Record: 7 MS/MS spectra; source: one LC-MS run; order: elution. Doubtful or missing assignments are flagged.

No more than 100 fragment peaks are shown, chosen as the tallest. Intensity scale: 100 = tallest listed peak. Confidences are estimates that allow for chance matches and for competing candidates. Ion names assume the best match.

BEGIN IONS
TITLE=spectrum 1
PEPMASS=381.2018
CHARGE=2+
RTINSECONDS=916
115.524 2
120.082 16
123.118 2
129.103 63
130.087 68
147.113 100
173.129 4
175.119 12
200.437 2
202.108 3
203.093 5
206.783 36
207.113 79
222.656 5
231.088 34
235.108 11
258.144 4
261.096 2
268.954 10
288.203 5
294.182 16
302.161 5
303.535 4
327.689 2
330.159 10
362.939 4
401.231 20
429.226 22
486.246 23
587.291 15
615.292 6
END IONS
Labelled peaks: none
Peptide call: unidentified

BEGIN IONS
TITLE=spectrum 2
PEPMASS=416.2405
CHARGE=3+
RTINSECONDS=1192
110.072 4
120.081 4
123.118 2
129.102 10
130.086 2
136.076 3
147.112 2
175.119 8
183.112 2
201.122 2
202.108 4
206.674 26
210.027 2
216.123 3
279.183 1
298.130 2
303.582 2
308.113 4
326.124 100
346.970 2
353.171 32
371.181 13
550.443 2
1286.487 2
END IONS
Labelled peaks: none
Peptide call: no peptide assigned

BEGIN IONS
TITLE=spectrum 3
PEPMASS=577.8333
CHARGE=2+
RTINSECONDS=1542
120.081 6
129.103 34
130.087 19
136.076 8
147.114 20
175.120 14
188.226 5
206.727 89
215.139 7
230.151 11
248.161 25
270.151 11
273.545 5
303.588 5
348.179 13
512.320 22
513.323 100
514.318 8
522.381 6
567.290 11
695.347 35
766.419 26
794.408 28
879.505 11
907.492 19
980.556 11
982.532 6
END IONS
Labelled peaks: none
Peptide call: no confident match

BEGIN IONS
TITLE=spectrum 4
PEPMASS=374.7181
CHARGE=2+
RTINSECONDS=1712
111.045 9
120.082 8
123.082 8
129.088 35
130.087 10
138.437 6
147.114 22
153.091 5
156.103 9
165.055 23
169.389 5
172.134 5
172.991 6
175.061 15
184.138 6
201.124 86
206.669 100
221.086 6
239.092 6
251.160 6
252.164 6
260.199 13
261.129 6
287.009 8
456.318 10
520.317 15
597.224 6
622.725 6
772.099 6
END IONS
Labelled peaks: none
Peptide call: no reliable match

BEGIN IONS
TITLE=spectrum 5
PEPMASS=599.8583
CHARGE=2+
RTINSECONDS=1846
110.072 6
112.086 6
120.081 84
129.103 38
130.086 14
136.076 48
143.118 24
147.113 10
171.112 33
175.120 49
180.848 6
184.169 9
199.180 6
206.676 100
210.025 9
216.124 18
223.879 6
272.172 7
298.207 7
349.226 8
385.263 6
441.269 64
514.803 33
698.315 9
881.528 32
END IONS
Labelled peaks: none
Peptide call: no reliable match

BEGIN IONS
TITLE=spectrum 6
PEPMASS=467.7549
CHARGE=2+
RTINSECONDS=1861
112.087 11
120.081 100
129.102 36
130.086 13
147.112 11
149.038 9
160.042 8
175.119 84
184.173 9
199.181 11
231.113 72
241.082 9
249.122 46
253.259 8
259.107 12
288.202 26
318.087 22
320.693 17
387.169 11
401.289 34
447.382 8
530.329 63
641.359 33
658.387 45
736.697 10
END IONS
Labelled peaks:
112.087: R-NH3 immonium
120.081: F immonium
175.119: y1
249.122: a2
259.107: b2-H2O
288.202: y2
320.693: y5-H2O(2+)
387.169: b3-H2O
401.289: y3
530.329: y4
641.359: y5-NH3
658.387: y5
Peptide call: EFQELLR
Probability: 0.95
Explained intensity: 68%
Backbone bonds with an ion: 5 of 6
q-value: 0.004
Protein's organism: Pyrococcus furiosus
Residues the ladder does not order: E1-F2

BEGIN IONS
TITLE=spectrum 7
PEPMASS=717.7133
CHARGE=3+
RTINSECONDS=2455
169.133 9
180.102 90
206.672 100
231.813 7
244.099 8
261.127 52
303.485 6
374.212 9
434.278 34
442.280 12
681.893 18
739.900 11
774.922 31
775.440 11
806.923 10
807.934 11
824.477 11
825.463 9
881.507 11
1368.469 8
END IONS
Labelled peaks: none
Peptide call: unassigned

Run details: Origin (species): Pyrococcus furiosus. Conditions of this sample: material: His-tag affinity eluate from cell lysate; genotype: His-tagged rpoD (RNA polymerase subunit D); treatment: pulldown bait: His-tagged RNA polymerase; time: 12 hours growth; medium: half-strength SME with yeast extract, peptone, pyruvate; setting: 95 °C, anaerobic. The digesting enzyme was trypsin. The spectra were recorded on Q Exactive HF.